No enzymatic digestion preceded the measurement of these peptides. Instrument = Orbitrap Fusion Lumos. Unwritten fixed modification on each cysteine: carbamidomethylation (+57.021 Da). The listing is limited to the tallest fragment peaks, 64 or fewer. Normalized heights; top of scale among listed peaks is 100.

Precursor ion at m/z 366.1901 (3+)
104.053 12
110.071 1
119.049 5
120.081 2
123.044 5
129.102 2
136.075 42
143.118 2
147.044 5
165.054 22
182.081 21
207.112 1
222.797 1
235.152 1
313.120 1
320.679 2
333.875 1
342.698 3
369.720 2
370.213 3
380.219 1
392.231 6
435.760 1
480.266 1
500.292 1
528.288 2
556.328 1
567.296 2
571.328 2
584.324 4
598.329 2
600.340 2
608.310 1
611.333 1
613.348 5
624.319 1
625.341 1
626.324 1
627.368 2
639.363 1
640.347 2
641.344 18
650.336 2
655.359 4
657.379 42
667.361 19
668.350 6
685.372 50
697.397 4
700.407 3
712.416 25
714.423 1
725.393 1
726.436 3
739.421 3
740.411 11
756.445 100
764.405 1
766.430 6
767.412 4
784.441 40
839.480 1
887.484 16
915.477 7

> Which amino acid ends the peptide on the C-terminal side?
Tyrosine, symbol Y.

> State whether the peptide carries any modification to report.
None.

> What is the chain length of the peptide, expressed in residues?
It has 9 residues.

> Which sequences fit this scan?
#1 RPRSSTVMY, 99%

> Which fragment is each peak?
104.053: immonium M, 136.075: immonium Y, 182.081: y1, 313.120: y2, 480.266: b4-NH3, 556.328: a5, 567.296: b5-NH3, 584.324: b5, 657.379: a6, 667.361: b6-H2O, 668.350: b6-NH3, 685.372: b6, 756.445: a7, 766.430: b7-H2O, 767.412: b7-NH3, 784.441: b7, 887.484: a8, 915.477: b8

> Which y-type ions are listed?
y1 and y2.

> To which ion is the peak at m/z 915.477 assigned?
The ion b8 gives the peak at m/z 915.477; it corresponds to the first 8 residues (RPRSSTVM), charge 1+.

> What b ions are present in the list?
b5, b6, b7 and b8.